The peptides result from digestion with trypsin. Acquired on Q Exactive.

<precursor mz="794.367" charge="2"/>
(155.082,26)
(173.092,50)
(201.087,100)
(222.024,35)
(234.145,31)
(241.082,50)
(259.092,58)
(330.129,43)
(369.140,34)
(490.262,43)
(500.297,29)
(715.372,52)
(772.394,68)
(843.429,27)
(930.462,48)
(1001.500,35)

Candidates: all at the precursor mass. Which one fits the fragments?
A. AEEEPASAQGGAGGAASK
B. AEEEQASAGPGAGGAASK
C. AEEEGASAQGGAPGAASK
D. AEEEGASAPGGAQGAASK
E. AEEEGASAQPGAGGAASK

Answer: B
The b and y ions that match come to 4 for A, 9 for B, 6 for C, 5 for D and 7 for E.

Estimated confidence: high, 99%
Fragment annotation: 234.145 (y2+), 490.262 (y6+), 715.372 (y9+), 772.394 (y10+), 843.429 (y11+), 930.462 (y12+), 1001.500 (y13+), 201.087 (b2+), 330.129 (b3+), 173.092 (a2+), 155.082 (int. GP), 241.082 (int. EE-H2O), 259.092 (int. EE)